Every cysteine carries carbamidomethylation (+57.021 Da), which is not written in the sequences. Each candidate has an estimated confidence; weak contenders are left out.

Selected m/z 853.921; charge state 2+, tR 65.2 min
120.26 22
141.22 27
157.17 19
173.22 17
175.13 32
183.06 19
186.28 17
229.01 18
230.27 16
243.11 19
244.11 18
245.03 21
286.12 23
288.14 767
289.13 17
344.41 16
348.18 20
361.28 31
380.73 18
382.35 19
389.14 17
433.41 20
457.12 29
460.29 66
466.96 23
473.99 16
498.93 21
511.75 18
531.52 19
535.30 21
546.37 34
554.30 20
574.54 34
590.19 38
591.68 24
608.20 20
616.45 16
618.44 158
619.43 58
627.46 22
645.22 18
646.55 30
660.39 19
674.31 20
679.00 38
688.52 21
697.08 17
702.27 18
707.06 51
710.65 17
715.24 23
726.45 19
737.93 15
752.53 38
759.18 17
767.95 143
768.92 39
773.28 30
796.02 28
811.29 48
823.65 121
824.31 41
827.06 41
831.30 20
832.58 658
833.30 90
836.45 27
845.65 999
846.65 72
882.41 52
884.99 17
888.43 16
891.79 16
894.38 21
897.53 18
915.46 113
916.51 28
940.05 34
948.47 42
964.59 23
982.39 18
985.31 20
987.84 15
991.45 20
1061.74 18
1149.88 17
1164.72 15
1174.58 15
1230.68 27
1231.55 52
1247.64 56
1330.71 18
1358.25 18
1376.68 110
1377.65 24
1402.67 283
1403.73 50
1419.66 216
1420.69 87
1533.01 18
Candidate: (carb)-EAIDRDYIVEGDLR (0.85); or something else (0.15)
Modified residues: carbamylation on the N-terminus; Calculated mass: 1705.8271 Da; Backbone bonds with an ion: 7 of 13; From protein: Small ribosomal subunit protein uS13 (rpsM, A9W4R8); Species: Methylorubrum extorquens; Stretches of unproven order: A2-D4, R5-D6, Y7-I8, V9-E10, G11-D12
Peak labels:
y2: 288.14
b12-NH3: 1402.67
b12: 1419.66
y10++: 618.44
y13++: 767.95
b12 iso1: 1420.69
y4: 460.29
b10: 1247.64
b12-NH3 iso1: 1403.73
y1: 175.13
b10-NH3: 1230.68
y8: 964.59
a6: 715.24
y6: 688.52
a8: 991.45

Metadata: The sample under study is from Methylorubrum extorquens PA1. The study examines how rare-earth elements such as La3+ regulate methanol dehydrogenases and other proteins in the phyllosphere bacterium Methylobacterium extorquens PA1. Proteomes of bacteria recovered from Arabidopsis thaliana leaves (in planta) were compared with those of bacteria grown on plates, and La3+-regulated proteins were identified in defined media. Experimental condition: strain: PA1; material: bacterial cells. Digestion of the proteins employed trypsin. Note that the data were acquired on Orbitrap Fusion with HCD fragmentation. MS2 resolution: low (0.5 m/z tolerance).